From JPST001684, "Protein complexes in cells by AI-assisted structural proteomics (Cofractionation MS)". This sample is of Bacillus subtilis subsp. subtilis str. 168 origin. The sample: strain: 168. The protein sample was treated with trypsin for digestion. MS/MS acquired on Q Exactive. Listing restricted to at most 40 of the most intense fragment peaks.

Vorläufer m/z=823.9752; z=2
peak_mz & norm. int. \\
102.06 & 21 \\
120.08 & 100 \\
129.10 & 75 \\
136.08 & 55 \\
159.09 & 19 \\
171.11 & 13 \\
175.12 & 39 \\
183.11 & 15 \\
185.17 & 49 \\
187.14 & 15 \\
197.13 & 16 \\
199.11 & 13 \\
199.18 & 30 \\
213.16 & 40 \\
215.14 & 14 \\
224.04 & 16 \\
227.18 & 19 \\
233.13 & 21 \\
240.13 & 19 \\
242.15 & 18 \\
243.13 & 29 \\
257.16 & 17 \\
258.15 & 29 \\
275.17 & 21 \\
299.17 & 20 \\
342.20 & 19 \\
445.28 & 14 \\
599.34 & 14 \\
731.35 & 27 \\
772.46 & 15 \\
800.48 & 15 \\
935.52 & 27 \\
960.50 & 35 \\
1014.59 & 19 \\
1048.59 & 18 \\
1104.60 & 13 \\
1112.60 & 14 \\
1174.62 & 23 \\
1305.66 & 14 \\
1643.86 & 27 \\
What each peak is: {"102.06": "imm E", "120.08": "imm F", "129.10": "y1-H2O", "240.13": "b2-H2O", "257.16": "y2-H2O", "258.15": "b2", "275.17": "y2", "342.20": "internal-DIL", "599.34": "b5", "935.52": "y8", "1048.59": "y9"}
First choice: KEDILLLASEFIQK
Conf.: fairly high, 90%
Other candidates: n/a
Modified residues: none
Molecular formula: C76H127N17O23
Theoretical neutral mass: 1645.9291 Da
From protein: Transcriptional activator RocR (rocR, P38022)
Location: 317-330
Observed mass: 1645.936 Da